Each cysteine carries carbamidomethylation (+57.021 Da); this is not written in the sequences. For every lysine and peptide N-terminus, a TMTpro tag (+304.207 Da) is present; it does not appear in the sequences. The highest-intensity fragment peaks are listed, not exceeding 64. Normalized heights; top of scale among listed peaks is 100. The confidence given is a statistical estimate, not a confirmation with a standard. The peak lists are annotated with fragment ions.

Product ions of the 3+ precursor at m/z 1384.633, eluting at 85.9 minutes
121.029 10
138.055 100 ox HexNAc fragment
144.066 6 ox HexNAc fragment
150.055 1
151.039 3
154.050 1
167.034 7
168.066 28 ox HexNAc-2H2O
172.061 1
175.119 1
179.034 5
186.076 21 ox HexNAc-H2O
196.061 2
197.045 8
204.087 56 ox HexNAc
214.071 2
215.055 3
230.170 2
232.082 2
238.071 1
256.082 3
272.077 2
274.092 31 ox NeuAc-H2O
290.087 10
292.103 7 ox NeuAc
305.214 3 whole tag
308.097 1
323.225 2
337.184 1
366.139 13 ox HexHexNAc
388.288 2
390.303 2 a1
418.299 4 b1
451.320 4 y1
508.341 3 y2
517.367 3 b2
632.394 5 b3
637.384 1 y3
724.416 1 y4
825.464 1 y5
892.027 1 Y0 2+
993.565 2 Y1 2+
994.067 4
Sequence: IVDVNLTSEGK carrying about 2368 Da of N-glycan of unsettled composition, taking the precursor as the M+1 isotope peak (90%)

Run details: Sample: Mus musculus. Conditions of this sample: run type: fraction series; material: leukemia cells from xenograft; health: CRLF2-rearranged Ph-like B-cell acute lymphoblastic leukemia; treatment: ruxolitinib in vivo; extract: TiO2 phosphopeptide enrichment; mixed channels: ruxolitinib 0, 3, 7, 28, 56 days in two xenograft models; fraction: 19. Protease: trypsin. Mass spectrometer: Q Exactive HF. Fragmentation method: HCD.